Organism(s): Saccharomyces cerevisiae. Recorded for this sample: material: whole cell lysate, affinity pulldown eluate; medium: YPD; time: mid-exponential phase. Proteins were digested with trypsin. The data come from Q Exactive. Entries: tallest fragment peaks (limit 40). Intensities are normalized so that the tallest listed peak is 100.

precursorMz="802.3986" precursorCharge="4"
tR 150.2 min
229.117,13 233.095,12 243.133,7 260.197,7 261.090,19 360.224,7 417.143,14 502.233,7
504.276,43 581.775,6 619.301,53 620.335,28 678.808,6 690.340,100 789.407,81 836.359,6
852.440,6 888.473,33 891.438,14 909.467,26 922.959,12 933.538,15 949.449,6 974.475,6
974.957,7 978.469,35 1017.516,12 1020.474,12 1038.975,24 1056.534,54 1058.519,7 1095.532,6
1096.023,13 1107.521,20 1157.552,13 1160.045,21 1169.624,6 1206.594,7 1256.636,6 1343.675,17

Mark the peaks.
504.276  y_4
619.301  y_5 +D
690.340  y_6 +A
789.407  y_7 +V
888.473  y_8 +V
1017.516  y_9 +E
922.959  y_16 2+
1058.519  y_19 2+ +ASL
836.359  b_6
949.449  b_7 +I
1020.474  b_8 +A
581.775  b_10 2+ +AA
852.440  b_15 2+
974.475  b_17 2+ +ED
1038.975  b_18 2+ +E
1095.532  b_19 2+ +L
1160.045  b_20 2+ +E
502.233  b_8-NH3 2+
229.117  int(DI)
243.133  int(EL)

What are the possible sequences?
WNEKYDIAAASLANREDELEVVADSIER (0.99)

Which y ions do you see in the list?
y4, y5, y6, y7, y8, y9, y16 and y19.

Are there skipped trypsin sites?
The sequence shows 2: after K4 and R15.